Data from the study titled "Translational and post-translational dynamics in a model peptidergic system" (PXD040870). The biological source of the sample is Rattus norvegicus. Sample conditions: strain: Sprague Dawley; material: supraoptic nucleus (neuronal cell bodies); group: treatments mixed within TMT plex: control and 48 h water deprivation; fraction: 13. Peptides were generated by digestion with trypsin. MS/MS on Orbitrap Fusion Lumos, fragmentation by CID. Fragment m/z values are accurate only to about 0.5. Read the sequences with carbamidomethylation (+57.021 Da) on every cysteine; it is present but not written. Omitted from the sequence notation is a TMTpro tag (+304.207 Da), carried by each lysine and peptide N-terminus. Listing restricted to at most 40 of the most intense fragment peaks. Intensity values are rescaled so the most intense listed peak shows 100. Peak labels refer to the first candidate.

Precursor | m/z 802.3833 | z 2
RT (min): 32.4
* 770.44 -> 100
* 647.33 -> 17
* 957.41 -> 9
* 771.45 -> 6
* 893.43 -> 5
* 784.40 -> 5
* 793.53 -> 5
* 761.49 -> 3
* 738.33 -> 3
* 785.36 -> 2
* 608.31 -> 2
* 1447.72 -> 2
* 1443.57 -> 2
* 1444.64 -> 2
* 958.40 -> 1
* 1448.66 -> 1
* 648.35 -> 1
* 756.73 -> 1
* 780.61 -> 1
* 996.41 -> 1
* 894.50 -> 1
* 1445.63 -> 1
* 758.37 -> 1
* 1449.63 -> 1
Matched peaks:
608.31: b3
647.33: y7
648.35: y7 isotope
793.53: prec-H2O 2+
957.41: b6
958.40: b6 isotope
Top hit: SSESM[Oxidation]DSGAGSIR (toss-up)